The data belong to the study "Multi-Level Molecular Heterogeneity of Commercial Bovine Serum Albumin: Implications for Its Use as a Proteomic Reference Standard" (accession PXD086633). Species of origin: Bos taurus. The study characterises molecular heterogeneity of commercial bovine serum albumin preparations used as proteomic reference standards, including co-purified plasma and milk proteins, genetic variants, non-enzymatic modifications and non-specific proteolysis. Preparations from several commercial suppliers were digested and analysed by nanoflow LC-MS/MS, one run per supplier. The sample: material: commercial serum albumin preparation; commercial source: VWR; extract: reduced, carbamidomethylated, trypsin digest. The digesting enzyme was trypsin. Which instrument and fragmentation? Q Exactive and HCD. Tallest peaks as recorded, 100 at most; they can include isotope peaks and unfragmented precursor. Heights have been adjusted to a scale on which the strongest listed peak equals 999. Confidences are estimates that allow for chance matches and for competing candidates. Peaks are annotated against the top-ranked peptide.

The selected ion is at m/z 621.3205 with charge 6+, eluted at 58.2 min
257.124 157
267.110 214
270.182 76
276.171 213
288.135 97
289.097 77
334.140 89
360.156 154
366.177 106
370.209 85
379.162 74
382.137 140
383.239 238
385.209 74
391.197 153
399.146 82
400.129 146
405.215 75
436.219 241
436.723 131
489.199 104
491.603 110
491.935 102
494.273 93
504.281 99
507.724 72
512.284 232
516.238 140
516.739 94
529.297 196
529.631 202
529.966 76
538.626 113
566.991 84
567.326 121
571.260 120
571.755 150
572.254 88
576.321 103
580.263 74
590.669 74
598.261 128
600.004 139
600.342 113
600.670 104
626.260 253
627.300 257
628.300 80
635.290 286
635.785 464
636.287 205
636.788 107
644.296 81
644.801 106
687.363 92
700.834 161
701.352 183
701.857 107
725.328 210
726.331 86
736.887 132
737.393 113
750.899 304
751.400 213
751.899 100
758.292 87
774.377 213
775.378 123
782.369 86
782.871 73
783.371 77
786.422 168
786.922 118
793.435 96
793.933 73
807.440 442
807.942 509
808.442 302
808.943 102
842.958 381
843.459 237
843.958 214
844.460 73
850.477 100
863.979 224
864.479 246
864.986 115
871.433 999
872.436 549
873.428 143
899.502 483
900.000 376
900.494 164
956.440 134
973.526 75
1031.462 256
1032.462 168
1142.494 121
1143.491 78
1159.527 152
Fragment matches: y7 = 871.433 | y7 13C = 872.436 | b14 2+ 13C = 807.942 | b16 2+ = 899.502 | y10-NH3 2+ = 635.785 | b14 2+ = 807.440 | b16 2+ 13C = 900.000 | b13 2+ = 750.899 | b14 2+ 13C2 = 808.442 | y10-H2O 2+ = 635.290 | y5 = 627.300 | y8 = 1031.462 | int. PFDEH = 626.260 | b15 2+ 13C = 864.479 | y7 2+ = 436.219 | y3 = 383.239 | y4 = 512.284 | b15 2+ = 863.979 | int. EH = 267.110 | b13 2+ 13C = 751.400 | b2 = 276.171 | y6 = 774.377 | int. PFDEHV = 725.328 | y10-NH3 2+ 13C = 636.287 | b12 2+ = 701.352 | y8 13C = 1032.462 | b16 2+ 13C2 = 900.494 | y11 2+ = 700.834 | int. QQ = 257.124 | int. PFD = 360.156 | b3 = 391.197 | y9 = 1159.527 | y9-NH3 2+ = 571.755 | y8 2+ = 516.238 | int. DEH = 382.137 | b16 3+ = 600.004 | b8 = 956.440 | y7 2+ 13C = 436.723 | y6 13C = 775.378 | y9-NH3 = 1142.494 | y9-H2O 2+ = 571.260 | b15 2+ 13C2 = 864.986 | b16 3+ 13C = 600.342 | b14 3+ = 538.626 | y10-NH3 2+ 13C2 = 636.788 | b12 2+ 13C = 701.857 | y10 2+ 13C = 644.801 | int. EHV = 366.177 | int. PFDE = 489.199 | b15 3+ = 576.321 | b14 2+ 13C3 = 808.943 | b13 2+ 13C2 = 751.899 | b4 = 504.281 | y8 2+ 13C = 516.739 | y4-H2O = 494.273 | y9-NH3 2+ 13C = 572.254 | y12 2+ = 782.369 | int. PFDEHV 13C = 726.331 | int. LQQ = 370.209 | y10 2+ = 644.296 | y5 13C = 628.300 | y9-NH3 13C = 1143.491 | int. QC(+57.02) = 289.097 | y12 2+ 13C2 = 783.371 | int. GLV = 270.182 | int. QYL = 405.215 | int. SQY = 379.162 | y9 2+ = 580.263 | y12 2+ 13C = 782.871 | y8-NH3 2+ = 507.724
Top candidate: FKDLGEEHFKGLVLIAFSQYLQQC(+57.02)PFDEHVK (confidence 99%)
PTMs: carbamidomethylation on C24; Elemental formula: C173H256N42O48S; Theoretical neutral mass: 3721.8603 Da; Precursor error: +5.1 ppm; Explained intensity: 78%; Bonds covered: 19 of 30; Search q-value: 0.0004; Protein's organism: Bos taurus; Observed mass: 3721.879 Da